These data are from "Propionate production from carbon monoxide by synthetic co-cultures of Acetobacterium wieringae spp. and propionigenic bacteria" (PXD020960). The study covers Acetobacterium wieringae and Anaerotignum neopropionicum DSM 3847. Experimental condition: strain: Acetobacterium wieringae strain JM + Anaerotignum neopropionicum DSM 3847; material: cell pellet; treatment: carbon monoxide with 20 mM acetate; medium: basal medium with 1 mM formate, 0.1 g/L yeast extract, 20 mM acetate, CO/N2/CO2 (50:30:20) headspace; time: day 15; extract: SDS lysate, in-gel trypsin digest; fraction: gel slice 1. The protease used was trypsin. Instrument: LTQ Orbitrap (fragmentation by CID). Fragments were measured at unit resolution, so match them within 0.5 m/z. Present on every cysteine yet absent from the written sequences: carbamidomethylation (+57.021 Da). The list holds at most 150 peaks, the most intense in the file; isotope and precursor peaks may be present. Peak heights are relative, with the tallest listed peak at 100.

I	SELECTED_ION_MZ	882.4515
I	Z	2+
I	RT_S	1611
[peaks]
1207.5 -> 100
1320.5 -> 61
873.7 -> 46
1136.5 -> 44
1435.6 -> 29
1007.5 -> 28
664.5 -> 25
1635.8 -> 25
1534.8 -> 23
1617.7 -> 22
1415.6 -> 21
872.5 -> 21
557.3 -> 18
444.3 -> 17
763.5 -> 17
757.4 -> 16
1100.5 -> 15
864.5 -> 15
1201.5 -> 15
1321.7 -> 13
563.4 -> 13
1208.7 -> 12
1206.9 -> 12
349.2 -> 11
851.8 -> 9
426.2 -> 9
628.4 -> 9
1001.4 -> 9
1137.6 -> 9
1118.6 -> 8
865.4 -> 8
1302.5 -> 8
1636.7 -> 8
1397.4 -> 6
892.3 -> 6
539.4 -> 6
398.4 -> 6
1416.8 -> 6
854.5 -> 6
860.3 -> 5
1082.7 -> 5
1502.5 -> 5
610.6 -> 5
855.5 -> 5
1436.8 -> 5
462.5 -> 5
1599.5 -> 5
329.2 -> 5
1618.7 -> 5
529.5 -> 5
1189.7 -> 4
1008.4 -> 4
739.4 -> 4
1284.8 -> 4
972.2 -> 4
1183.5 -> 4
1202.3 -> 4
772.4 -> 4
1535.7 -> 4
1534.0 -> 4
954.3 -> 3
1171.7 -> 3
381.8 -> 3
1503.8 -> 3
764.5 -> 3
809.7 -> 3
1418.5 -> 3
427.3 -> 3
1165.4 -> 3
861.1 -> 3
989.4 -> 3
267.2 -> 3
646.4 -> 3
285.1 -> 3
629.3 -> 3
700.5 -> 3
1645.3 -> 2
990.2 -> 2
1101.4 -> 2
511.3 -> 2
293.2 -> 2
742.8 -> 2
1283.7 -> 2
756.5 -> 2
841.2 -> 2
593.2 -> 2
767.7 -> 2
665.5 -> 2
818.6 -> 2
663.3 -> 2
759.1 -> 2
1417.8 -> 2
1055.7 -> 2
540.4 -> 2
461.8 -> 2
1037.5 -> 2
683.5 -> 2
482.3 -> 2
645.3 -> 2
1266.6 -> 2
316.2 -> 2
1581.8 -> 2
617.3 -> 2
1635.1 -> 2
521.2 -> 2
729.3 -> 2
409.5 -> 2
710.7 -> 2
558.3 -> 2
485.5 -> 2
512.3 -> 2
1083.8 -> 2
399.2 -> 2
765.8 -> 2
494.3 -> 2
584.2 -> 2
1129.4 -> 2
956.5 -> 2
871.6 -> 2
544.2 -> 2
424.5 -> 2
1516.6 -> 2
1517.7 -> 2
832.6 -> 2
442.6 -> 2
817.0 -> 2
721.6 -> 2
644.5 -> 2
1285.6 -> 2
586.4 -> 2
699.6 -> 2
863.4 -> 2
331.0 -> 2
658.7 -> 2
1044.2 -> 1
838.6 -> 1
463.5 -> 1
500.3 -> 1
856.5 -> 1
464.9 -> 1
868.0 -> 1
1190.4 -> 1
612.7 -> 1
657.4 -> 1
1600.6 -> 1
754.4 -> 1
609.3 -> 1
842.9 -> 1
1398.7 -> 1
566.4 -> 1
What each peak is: 349.2: y3+ +SDK; 563.4: y5+ +TL; 664.5: y6+ +T; 763.5: y7+ +V; 1007.5: y9+ +DE; 1136.5: y10+ +E; 1207.5: y11+ +A; 1320.5: y12+ +I; 1435.6: y13+ +D; 1534.8: y14+ +V; 1635.8: y15+ +T; 329.2: b3+ +KTV; 444.3: b4+ +D; 557.3: b5+ +I; 628.4: b6+ +A; 757.4: b7+ +E; 872.5: b8+ +D; 1001.4: b9+ +E; 1100.5: b10+ +V; 1201.5: b11+ +T; 1415.6: b13+ +TL; 1617.7: b15+ +SD; 646.4: y6-H2O+; 1118.6: y10-H2O+; 426.2: b4-H2O+; 539.4: b5-H2O+; 739.4: b7-H2O+; 854.5: b8-H2O+; 1183.5: b11-H2O+; 873.7: precursor-H2O++; 558.3: b5+ isotope; 629.3: b6+ isotope; 665.5: y6+ isotope; 764.5: y7+ isotope; 1008.4: y9+ isotope; 1101.4: b10+ isotope; 1137.6: y10+ isotope; 1202.3: b11+ isotope; 1208.7: y11+ isotope; 1321.7: y12+ isotope; 1416.8: b13+ isotope; 1535.7: y14+ isotope; 1636.7: y15+ isotope
Assignment: KTVDIAEDEVTTLSDK, 99%
Formula: C74H126N18O31; Calculated monoisotopic mass: 1762.8836 Da; Mass error: +2.7 ppm; Backbone bonds with an ion: 13 of 15; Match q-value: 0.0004; Organism: Anaerotignum neopropionicum; Observed mass: 1762.888 Da; Order taken from the database: T12-L13, S14-D15